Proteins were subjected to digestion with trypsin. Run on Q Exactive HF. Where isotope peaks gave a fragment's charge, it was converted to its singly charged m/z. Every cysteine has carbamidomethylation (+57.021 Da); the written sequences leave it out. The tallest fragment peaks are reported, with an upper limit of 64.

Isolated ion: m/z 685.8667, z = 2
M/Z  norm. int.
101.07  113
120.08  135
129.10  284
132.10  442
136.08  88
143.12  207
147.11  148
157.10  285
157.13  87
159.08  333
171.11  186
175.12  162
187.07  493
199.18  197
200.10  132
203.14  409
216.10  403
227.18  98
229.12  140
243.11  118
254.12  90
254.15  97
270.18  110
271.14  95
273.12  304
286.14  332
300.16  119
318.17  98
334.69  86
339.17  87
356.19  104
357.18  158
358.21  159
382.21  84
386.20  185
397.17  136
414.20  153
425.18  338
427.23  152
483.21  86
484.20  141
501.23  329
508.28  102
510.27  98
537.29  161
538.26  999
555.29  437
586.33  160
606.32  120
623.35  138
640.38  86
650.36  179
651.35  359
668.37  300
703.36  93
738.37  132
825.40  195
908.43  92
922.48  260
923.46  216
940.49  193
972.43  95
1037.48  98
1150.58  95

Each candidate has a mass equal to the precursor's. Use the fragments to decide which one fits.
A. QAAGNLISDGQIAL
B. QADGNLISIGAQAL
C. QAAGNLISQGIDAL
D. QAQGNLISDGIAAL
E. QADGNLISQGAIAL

Which one? C, QAAGNLISQGIDAL.

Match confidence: 99%
Explained peaks:
mz,ion
101.07,a1
132.10,y1
143.12,int. GI-CO
159.08,int. DA-CO
171.11,int. GI
187.07,int. DA
199.18,int. LI-CO
200.10,b2
203.14,y2
216.10,int. SQ
227.18,int. LI
229.12,int. ID
243.11,int. AGN
254.12,b3-NH3
271.14,b3
273.12,int. SQG
286.14,int. GID
300.16,y3-H2O
318.17,y3
356.19,int. AGNL
357.18,int. GIDA
386.20,int. ISQG
414.20,int. QGID
425.18,b5-NH3
538.26,b6-NH3
555.29,b6
640.38,a7
650.36,b7-H2O
651.35,b7-NH3
668.37,b7
703.36,y7
922.48,b10-H2O
923.46,b10-NH3
940.49,b10
1150.58,b12-H2O